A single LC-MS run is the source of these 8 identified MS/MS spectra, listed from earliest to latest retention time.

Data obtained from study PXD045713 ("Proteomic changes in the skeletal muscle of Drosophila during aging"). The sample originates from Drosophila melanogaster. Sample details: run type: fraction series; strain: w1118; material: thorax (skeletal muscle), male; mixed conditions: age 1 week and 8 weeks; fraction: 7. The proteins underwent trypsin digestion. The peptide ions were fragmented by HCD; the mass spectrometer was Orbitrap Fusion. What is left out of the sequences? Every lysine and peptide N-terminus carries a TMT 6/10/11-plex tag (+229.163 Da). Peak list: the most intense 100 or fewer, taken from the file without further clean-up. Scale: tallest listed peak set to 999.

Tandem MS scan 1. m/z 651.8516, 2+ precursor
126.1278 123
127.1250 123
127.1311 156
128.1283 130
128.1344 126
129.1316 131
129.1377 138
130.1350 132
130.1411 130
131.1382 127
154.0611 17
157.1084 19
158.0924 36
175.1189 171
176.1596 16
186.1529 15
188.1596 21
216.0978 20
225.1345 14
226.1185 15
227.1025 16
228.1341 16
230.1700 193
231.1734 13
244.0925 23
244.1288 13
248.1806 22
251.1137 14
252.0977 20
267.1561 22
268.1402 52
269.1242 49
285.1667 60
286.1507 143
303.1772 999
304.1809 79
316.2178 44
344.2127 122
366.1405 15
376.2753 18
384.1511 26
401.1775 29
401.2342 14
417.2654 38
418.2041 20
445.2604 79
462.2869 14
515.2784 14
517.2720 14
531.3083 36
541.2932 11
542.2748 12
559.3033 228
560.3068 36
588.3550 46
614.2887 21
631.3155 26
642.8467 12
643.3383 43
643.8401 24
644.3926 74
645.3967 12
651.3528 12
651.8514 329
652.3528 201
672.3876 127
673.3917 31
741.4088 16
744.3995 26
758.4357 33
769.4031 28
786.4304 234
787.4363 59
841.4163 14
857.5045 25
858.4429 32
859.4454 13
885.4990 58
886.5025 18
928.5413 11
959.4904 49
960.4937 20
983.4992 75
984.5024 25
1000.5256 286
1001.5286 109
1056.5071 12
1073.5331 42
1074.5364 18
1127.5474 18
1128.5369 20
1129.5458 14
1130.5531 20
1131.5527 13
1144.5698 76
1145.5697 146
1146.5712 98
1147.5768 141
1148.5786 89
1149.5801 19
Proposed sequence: NTNLNVDQR [99%]
Mods: only the fixed ones; Mass error: -0.3 ppm; Cleavages seen: 8 of 8; Order not fixed by the main ion series: none
Fragment assignments: y1 = 175.1189, y2 = 303.1772, y3 = 418.2041, y4 = 517.2720, y5 = 631.3155, y6 = 744.3995, y7 = 858.4429, y8 = 959.4904, b1 = 344.2127, b2 = 445.2604, b3 = 559.3033, b4 = 672.3876, b5 = 786.4304, b6 = 885.4990, b7 = 1000.5256, y1-H2O = 157.1084, y1-NH3 = 158.0924, y2-H2O = 285.1667, y2-NH3 = 286.1507, y3-NH3 = 401.1775, y5-NH3 = 614.2887, y7-NH3 = 841.4163, b3-H2O = 541.2932, b3-NH3 = 542.2748, b5-NH3 = 769.4031, b7-NH3 = 983.4992, a1 = 316.2178, a2 = 417.2654, a3 = 531.3083, a4 = 644.3926, a5 = 758.4357, a6 = 857.5045, prec-H2O^2+ = 642.8467, prec-NH3^2+ = 643.3383, prec^2+ = 651.8514, TN internal = 216.0978, NL internal = 228.1341, DQ internal = 244.0925, intact tag = 230.1700, reporter ion = 126.1278, reporter ion = 127.1250, reporter ion = 127.1311, reporter ion = 128.1283, reporter ion = 128.1344, reporter ion = 129.1316, reporter ion = 129.1377, reporter ion = 130.1350, reporter ion = 130.1411, reporter ion = 131.1382, intact tag iso1 = 231.1734, y2 iso1 = 304.1809, b3 iso1 = 560.3068, prec-NH3^2+ iso1 = 643.8401, a4 iso1 = 645.3967, prec^2+ iso1 = 652.3528, b4 iso1 = 673.3917, b5 iso1 = 787.4363, y7 iso1 = 859.4454, b6 iso1 = 886.5025, y8 iso1 = 960.4937, b7-NH3 iso1 = 984.5024, b7 iso1 = 1001.5286

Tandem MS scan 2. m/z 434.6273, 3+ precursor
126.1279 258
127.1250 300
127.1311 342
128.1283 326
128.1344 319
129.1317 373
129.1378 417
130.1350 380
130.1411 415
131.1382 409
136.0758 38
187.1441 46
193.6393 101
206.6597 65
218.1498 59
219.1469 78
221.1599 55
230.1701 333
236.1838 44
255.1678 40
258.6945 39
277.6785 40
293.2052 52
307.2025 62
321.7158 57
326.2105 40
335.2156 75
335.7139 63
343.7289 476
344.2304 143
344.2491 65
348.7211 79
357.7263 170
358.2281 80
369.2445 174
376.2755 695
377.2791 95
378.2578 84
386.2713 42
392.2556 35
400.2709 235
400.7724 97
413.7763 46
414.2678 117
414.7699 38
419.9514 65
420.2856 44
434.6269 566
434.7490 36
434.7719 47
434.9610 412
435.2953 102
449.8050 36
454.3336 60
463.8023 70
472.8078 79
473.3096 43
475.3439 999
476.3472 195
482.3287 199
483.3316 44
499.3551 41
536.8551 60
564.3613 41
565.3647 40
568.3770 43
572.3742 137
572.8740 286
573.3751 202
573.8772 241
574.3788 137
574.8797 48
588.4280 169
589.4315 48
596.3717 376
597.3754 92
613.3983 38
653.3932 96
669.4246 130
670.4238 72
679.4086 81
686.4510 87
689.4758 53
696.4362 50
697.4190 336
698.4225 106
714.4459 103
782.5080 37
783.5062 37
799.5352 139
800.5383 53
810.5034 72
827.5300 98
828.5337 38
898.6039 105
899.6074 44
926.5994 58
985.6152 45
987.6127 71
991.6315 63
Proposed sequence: RLNTIVK [99%]
Mods: only the fixed ones; Mass error: +0.3 ppm; Cleavages seen: 6 of 6; Order not fixed by the main ion series: none
Fragment assignments: y1 = 376.2755, y2 = 475.3439, y3 = 588.4280, y4 = 689.4758, b1 = 386.2713, b1^2+ = 193.6393, b2 = 499.3551, b3 = 613.3983, b3^2+ = 307.2025, b4 = 714.4459, b4^2+ = 357.7263, b5 = 827.5300, b5^2+ = 414.2678, b6 = 926.5994, b6^2+ = 463.8023, b2-NH3 = 482.3287, b3-NH3 = 596.3717, b4-H2O = 696.4362, b4-NH3 = 697.4190, b4-H2O^2+ = 348.7211, b5-NH3 = 810.5034, a4 = 686.4510, a5 = 799.5352, a6 = 898.6039, prec^3+ = 434.6269, intact tag = 230.1701, reporter ion = 126.1279, reporter ion = 127.1250, reporter ion = 127.1311, reporter ion = 128.1283, reporter ion = 128.1344, reporter ion = 129.1317, reporter ion = 129.1378, reporter ion = 130.1350, reporter ion = 130.1411, reporter ion = 131.1382, b4^2+ iso1 = 358.2281, y1 iso1 = 377.2791, b5^2+ iso1 = 414.7699, prec^3+ iso1 = 434.9610, prec^3+ iso2 = 435.2953, y2 iso1 = 476.3472, b2-NH3 iso1 = 483.3316, y3 iso1 = 589.4315, b3-NH3 iso1 = 597.3754, b4-NH3 iso1 = 698.4225, a5 iso1 = 800.5383, b5 iso1 = 828.5337, a6 iso1 = 899.6074

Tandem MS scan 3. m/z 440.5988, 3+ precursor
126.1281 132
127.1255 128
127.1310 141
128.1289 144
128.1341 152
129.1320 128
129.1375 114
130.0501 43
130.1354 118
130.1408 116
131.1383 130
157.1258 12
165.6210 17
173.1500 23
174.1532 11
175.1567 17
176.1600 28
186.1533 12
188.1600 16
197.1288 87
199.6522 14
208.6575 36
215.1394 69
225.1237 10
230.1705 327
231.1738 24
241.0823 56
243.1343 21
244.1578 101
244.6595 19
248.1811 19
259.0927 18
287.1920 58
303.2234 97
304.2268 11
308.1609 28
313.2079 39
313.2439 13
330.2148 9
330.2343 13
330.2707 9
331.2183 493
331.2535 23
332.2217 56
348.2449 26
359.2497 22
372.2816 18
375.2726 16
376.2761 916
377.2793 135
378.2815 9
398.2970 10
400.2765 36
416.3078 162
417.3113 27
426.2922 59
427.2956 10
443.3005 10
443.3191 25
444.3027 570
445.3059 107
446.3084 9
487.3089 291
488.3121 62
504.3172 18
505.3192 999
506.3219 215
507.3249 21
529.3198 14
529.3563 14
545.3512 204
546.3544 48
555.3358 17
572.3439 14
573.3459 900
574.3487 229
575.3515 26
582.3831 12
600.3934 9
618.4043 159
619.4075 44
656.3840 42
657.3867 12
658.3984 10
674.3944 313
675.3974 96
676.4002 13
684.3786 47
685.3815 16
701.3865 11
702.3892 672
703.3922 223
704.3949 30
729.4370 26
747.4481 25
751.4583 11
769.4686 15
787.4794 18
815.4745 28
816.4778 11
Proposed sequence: TIEELEK [99%]
Mods: only the fixed ones; Mass error: -0.3 ppm; Cleavages seen: 6 of 6; Order not fixed by the main ion series: none
Fragment assignments: y1 = 376.2761, y2 = 505.3192, y3 = 618.4043, y4 = 747.4481, b1 = 331.2183, b2 = 444.3027, b3 = 573.3459, b4 = 702.3892, b5 = 815.4745, y1-NH3 = 359.2497, y2-H2O = 487.3089, y2-H2O^2+ = 244.1578, y3-H2O = 600.3934, y4-H2O = 729.4370, b2-H2O = 426.2922, b3-H2O = 555.3358, b4-H2O = 684.3786, a1 = 303.2234, a2 = 416.3078, a3 = 545.3512, a4 = 674.3944, a5 = 787.4794, IE-CO internal = 215.1394, IE-H2O internal = 225.1237, EE-H2O internal = 241.0823, IE internal = 243.1343, EE internal = 259.0927, intact tag = 230.1705, reporter ion = 126.1281, reporter ion = 127.1255, reporter ion = 127.1310, reporter ion = 128.1289, reporter ion = 128.1341, reporter ion = 129.1320, reporter ion = 129.1375, reporter ion = 130.1354, reporter ion = 130.1408, reporter ion = 131.1383, intact tag iso1 = 231.1738, y2-H2O^2+ iso1 = 244.6595, a1 iso1 = 304.2268, b1 iso1 = 332.2217, y1 iso1 = 377.2793, y1 iso2 = 378.2815, a2 iso1 = 417.3113, b2-H2O iso1 = 427.2956, b2 iso1 = 445.3059, b2 iso2 = 446.3084, y2-H2O iso1 = 488.3121, y2 iso1 = 506.3219, y2 iso2 = 507.3249, a3 iso1 = 546.3544, b3 iso1 = 574.3487, b3 iso2 = 575.3515, y3 iso1 = 619.4075, a4 iso1 = 675.3974, a4 iso2 = 676.4002, b4-H2O iso1 = 685.3815, b4 iso1 = 703.3922, b4 iso2 = 704.3949, b5 iso1 = 816.4778

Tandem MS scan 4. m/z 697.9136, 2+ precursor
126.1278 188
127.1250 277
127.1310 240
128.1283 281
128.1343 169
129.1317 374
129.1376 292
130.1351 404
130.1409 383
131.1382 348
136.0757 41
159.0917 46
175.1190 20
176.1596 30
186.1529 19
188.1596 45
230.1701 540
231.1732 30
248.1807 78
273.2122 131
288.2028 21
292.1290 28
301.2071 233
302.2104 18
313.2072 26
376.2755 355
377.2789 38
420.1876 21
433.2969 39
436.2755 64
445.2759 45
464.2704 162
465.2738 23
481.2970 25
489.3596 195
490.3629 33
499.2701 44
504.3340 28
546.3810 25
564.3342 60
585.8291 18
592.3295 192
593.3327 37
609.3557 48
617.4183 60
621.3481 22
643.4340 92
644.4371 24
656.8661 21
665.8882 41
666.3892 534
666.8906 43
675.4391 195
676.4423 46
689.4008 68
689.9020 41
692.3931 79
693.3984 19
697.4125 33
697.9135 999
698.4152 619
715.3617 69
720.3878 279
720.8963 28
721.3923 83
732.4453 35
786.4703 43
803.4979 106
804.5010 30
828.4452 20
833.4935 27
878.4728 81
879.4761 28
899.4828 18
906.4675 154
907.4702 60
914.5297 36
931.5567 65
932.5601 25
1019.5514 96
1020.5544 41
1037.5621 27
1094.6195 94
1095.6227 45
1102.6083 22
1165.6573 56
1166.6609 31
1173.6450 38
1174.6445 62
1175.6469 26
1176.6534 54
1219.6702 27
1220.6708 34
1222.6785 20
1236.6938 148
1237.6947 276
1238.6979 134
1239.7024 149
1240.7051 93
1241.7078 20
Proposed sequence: AYQQWLK [99%]
Mods: only the fixed ones; Mass error: +0.2 ppm; Cleavages seen: 6 of 6; Order not fixed by the main ion series: none
Fragment assignments: y1 = 376.2755, y2 = 489.3596, y3 = 675.4391, y4 = 803.4979, y5 = 931.5567, y6 = 1094.6195, b1 = 301.2071, b2 = 464.2704, b3 = 592.3295, b4 = 720.3878, b5 = 906.4675, b6 = 1019.5514, y4-NH3 = 786.4703, y5-NH3 = 914.5297, a1 = 273.2122, a2 = 436.2755, a3 = 564.3342, a4 = 692.3931, a5 = 878.4728, prec-NH3^2+ = 689.4008, prec^2+ = 697.9135, YQ internal = 292.1290, YQQ internal = 420.1876, Imm-Y = 136.0757, Imm-W = 159.0917, intact tag = 230.1701, reporter ion = 126.1278, reporter ion = 127.1250, reporter ion = 127.1310, reporter ion = 128.1283, reporter ion = 128.1343, reporter ion = 129.1317, reporter ion = 129.1376, reporter ion = 130.1351, reporter ion = 130.1409, reporter ion = 131.1382, intact tag iso1 = 231.1732, b1 iso1 = 302.2104, y1 iso1 = 377.2789, b2 iso1 = 465.2738, y2 iso1 = 490.3629, b3 iso1 = 593.3327, y3 iso1 = 676.4423, prec-NH3^2+ iso1 = 689.9020, a4 iso1 = 693.3984, prec^2+ iso1 = 698.4152, b4 iso1 = 721.3923, y4 iso1 = 804.5010, a5 iso1 = 879.4761, b5 iso1 = 907.4702, y5 iso1 = 932.5601, b6 iso1 = 1020.5544, y6 iso1 = 1095.6227

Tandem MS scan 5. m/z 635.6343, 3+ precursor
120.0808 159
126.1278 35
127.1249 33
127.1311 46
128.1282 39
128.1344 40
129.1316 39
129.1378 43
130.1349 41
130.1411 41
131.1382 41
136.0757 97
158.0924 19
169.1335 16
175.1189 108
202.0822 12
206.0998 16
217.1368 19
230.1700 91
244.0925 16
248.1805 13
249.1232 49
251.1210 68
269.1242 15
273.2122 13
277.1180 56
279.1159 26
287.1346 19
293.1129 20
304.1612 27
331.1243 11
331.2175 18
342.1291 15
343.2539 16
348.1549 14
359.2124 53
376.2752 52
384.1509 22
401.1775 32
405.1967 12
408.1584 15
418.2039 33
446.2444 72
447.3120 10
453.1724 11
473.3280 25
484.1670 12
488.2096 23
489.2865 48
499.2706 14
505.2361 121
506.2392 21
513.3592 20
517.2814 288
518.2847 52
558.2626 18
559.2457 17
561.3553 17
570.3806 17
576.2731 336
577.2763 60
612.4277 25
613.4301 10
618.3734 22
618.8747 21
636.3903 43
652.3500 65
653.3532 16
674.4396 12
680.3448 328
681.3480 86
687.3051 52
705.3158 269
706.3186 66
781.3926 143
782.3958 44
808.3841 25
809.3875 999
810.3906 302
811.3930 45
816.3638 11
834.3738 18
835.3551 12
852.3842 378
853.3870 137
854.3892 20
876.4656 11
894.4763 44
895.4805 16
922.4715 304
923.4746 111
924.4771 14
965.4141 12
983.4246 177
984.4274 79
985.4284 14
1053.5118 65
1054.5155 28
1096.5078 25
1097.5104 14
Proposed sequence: ESAYEIMFEASNER [99%]
Mods: only the fixed ones; Mass error: -0.7 ppm; Cleavages seen: 13 of 13; Order not fixed by the main ion series: none
Fragment assignments: y1 = 175.1189, y2 = 304.1612, y3 = 418.2039, y4 = 505.2361, y5 = 576.2731, y6 = 705.3158, y7 = 852.3842, y8 = 983.4246, y9 = 1096.5078, b1 = 359.2124, b2 = 446.2444, b3 = 517.2814, b4 = 680.3448, b5 = 809.3875, b6 = 922.4715, b7 = 1053.5118, y1-NH3 = 158.0924, y2-NH3 = 287.1346, y3-NH3 = 401.1775, y4-NH3 = 488.2096, y5-H2O = 558.2626, y5-NH3 = 559.2457, y6-H2O = 687.3051, y7-H2O = 834.3738, y7-NH3 = 835.3551, y8-H2O = 965.4141, b3-H2O = 499.2706, a1 = 331.2175, a3 = 489.2865, a4 = 652.3500, a5 = 781.3926, a6 = 894.4763, SN internal = 202.0822, NE internal = 244.0925, FE-CO internal = 249.1232, MF-CO internal = 251.1210, FE internal = 277.1180, MF internal = 279.1159, YE internal = 293.1129, SNE internal = 331.1243, FEA internal = 348.1549, MFE internal = 408.1584, Imm-F = 120.0808, Imm-Y = 136.0757, intact tag = 230.1700, reporter ion = 126.1278, reporter ion = 127.1249, reporter ion = 127.1311, reporter ion = 128.1282, reporter ion = 128.1344, reporter ion = 129.1316, reporter ion = 129.1378, reporter ion = 130.1349, reporter ion = 130.1411, reporter ion = 131.1382, y4 iso1 = 506.2392, b3 iso1 = 518.2847, y5 iso1 = 577.2763, a4 iso1 = 653.3532, b4 iso1 = 681.3480, y6 iso1 = 706.3186, a5 iso1 = 782.3958, b5 iso1 = 810.3906, b5 iso2 = 811.3930, y7 iso1 = 853.3870, y7 iso2 = 854.3892, a6 iso1 = 895.4805, b6 iso1 = 923.4746, b6 iso2 = 924.4771, y8 iso1 = 984.4274, y8 iso2 = 985.4284, b7 iso1 = 1054.5155, y9 iso1 = 1097.5104

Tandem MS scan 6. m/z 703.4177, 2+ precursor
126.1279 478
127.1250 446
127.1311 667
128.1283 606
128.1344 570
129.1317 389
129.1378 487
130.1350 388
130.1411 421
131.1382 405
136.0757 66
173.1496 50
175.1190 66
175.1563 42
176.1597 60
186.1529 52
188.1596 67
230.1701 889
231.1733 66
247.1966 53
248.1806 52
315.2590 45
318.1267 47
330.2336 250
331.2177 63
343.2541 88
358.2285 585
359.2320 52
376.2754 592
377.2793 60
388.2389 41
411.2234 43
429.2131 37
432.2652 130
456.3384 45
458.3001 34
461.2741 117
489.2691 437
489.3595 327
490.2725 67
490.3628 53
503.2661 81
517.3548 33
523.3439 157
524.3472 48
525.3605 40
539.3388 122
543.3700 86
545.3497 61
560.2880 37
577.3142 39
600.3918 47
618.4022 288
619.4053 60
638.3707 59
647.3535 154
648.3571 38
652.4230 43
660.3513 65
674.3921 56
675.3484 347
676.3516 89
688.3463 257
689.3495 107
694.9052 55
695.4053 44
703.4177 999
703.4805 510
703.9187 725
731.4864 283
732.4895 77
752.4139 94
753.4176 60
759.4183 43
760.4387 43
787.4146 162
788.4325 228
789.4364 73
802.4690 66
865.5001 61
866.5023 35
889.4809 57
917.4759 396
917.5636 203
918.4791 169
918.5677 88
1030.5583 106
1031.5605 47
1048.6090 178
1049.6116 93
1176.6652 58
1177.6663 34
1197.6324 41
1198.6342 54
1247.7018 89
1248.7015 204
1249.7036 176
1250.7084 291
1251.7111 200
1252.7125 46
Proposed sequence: QMWLEIK [99%]
Mods: only the fixed ones; Mass error: +0.3 ppm; Cleavages seen: 6 of 6; Order not fixed by the main ion series: none
Fragment assignments: y1 = 376.2754, y2 = 489.3595, y3 = 618.4022, y4 = 731.4864, y5 = 917.5636, y6 = 1048.6090, b1 = 358.2285, b2 = 489.2691, b3 = 675.3484, b4 = 788.4325, b5 = 917.4759, b6 = 1030.5583, y3-H2O = 600.3918, a1 = 330.2336, a2 = 461.2741, a3 = 647.3535, a4 = 760.4387, a5 = 889.4809, prec-NH3^2+ = 694.9052, prec^2+ = 703.4177, MW internal = 318.1267, WLE internal = 429.2131, intact tag = 230.1701, reporter ion = 126.1279, reporter ion = 127.1250, reporter ion = 127.1311, reporter ion = 128.1283, reporter ion = 128.1344, reporter ion = 129.1317, reporter ion = 129.1378, reporter ion = 130.1350, reporter ion = 130.1411, reporter ion = 131.1382, intact tag iso1 = 231.1733, b1 iso1 = 359.2320, y1 iso1 = 377.2793, b2 iso1 = 490.2725, y2 iso1 = 490.3628, y3 iso1 = 619.4053, a3 iso1 = 648.3571, b3 iso1 = 676.3516, prec-NH3^2+ iso1 = 695.4053, prec^2+ iso1 = 703.9187, y4 iso1 = 732.4895, b4 iso1 = 789.4364, b5 iso1 = 918.4791, y5 iso1 = 918.5677, b6 iso1 = 1031.5605, y6 iso1 = 1049.6116

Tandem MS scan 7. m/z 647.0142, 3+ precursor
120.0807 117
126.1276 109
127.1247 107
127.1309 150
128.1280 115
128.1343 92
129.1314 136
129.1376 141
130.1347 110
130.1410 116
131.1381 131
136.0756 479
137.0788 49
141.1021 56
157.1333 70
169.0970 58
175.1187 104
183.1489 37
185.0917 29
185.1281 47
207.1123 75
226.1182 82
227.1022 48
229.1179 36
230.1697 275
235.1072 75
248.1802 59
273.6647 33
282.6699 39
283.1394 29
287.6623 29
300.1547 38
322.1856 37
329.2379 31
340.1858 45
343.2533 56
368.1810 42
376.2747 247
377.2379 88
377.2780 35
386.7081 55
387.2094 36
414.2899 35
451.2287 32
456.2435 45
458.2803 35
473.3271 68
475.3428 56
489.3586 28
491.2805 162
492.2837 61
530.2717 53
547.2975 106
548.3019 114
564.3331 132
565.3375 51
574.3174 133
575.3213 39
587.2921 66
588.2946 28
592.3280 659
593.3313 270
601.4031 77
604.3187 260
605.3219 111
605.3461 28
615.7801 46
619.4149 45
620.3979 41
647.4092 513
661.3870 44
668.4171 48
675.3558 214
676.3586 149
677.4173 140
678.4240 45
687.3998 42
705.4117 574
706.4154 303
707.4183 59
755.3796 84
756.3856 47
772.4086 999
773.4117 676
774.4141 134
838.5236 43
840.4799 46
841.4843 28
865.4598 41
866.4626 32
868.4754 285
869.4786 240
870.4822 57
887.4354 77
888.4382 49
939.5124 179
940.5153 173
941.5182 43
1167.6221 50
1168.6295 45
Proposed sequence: FNTIYALDPAGPQFR [99%]
Mods: only the fixed ones; Mass error: +0.3 ppm; Cleavages seen: 13 of 14; Order not fixed by the main ion series: P12-Q13
Fragment assignments: y1 = 175.1187, y2 = 322.1856, y4 = 547.2975, y5 = 604.3187, y6 = 675.3558, y7 = 772.4086, y7^2+ = 386.7081, y8 = 887.4354, b1 = 377.2379, b2 = 491.2805, b3 = 592.3280, b4 = 705.4117, b5 = 868.4754, b6 = 939.5124, b8 = 1167.6221, y4-NH3 = 530.2717, y5-NH3 = 587.2921, y7-NH3 = 755.3796, b3-H2O = 574.3174, b4-H2O = 687.3998, a3 = 564.3331, a4 = 677.4173, a5 = 840.4799, PA-CO internal = 141.1021, AL-CO internal = 157.1333, PA internal = 169.0970, AL internal = 185.1281, YA-CO internal = 207.1123, PQ internal = 226.1182, LD internal = 229.1179, YA internal = 235.1072, GPQ internal = 283.1394, ALD internal = 300.1547, PAGPQ internal = 451.2287, Imm-F = 120.0807, Imm-Y = 136.0756, intact tag = 230.1697, reporter ion = 126.1276, reporter ion = 127.1247, reporter ion = 127.1309, reporter ion = 128.1280, reporter ion = 128.1343, reporter ion = 129.1314, reporter ion = 129.1376, reporter ion = 130.1347, reporter ion = 130.1410, reporter ion = 131.1381, Imm-Y iso1 = 137.0788, y7^2+ iso1 = 387.2094, b2 iso1 = 492.2837, a3 iso1 = 565.3375, b3-H2O iso1 = 575.3213, y5-NH3 iso1 = 588.2946, b3 iso1 = 593.3313, y5 iso1 = 605.3219, y6 iso1 = 676.3586, a4 iso1 = 678.4240, b4 iso1 = 706.4154, b4 iso2 = 707.4183, y7-NH3 iso1 = 756.3856, y7 iso1 = 773.4117, y7 iso2 = 774.4141, a5 iso1 = 841.4843, b5 iso1 = 869.4786, b5 iso2 = 870.4822, y8 iso1 = 888.4382, b6 iso1 = 940.5153, b6 iso2 = 941.5182, b8 iso1 = 1168.6295

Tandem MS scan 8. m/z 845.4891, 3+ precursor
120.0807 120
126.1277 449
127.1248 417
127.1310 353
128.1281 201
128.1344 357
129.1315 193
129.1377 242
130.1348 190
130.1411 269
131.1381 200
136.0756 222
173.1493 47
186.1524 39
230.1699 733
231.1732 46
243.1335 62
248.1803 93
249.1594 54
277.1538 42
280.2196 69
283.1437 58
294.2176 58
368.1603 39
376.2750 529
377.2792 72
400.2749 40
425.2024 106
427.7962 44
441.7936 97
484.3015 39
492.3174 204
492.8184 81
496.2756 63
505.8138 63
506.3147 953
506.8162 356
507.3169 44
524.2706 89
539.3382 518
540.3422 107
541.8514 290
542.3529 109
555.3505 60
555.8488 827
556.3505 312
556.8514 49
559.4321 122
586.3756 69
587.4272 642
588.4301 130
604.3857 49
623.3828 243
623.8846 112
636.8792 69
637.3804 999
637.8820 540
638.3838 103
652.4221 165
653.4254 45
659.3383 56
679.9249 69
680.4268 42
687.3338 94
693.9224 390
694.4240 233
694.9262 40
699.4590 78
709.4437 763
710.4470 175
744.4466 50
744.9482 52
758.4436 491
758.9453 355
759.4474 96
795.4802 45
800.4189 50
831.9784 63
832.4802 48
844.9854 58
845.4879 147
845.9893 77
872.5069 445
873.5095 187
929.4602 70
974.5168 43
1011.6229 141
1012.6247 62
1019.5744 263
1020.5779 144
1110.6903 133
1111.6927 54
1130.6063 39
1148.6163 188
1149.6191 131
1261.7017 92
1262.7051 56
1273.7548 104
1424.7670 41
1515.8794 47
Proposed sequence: KPPTEVYLEFYGLYK [99%]
Mods: only the fixed ones; Mass error: +0.5 ppm; Cleavages seen: 12 of 14; Order not fixed by the main ion series: P2-T4
Fragment assignments: y1 = 376.2750, y2 = 539.3382, y3 = 652.4221, y4 = 709.4437, y5 = 872.5069, y6 = 1019.5744, y7 = 1148.6163, y8 = 1261.7017, y9 = 1424.7670, y14^2+ = 974.5168, b1 = 587.4272, b1^2+ = 294.2176, b4^2+ = 441.7936, b5 = 1011.6229, b5^2+ = 506.3147, b6 = 1110.6903, b6^2+ = 555.8488, b7 = 1273.7548, b7^2+ = 637.3804, b8^2+ = 693.9224, b9 = 1515.8794, b9^2+ = 758.4436, b10^2+ = 831.9784, y7-H2O = 1130.6063, a1 = 559.4321, prec^3+ = 845.4879, LE internal = 243.1335, YL-CO internal = 249.1594, YL internal = 277.1538, FYG internal = 368.1603, PPTE internal = 425.2024, PPTEV internal = 524.2706, PPTEVY internal = 687.3338, Imm-F = 120.0807, Imm-Y = 136.0756, intact tag = 230.1699, reporter ion = 126.1277, reporter ion = 127.1248, reporter ion = 127.1310, reporter ion = 128.1281, reporter ion = 128.1344, reporter ion = 129.1315, reporter ion = 129.1377, reporter ion = 130.1348, reporter ion = 130.1411, reporter ion = 131.1381, intact tag iso1 = 231.1732, y1 iso1 = 377.2792, b5^2+ iso1 = 506.8162, b5^2+ iso2 = 507.3169, y2 iso1 = 540.3422, b6^2+ iso1 = 556.3505, b6^2+ iso2 = 556.8514, b1 iso1 = 588.4301, b7^2+ iso1 = 637.8820, b7^2+ iso2 = 638.3838, y3 iso1 = 653.4254, b8^2+ iso1 = 694.4240, b8^2+ iso2 = 694.9262, y4 iso1 = 710.4470, b9^2+ iso1 = 758.9453, b9^2+ iso2 = 759.4474, b10^2+ iso1 = 832.4802, y5 iso1 = 873.5095, b5 iso1 = 1012.6247, y6 iso1 = 1020.5779, b6 iso1 = 1111.6927, y7 iso1 = 1149.6191, y8 iso1 = 1262.7051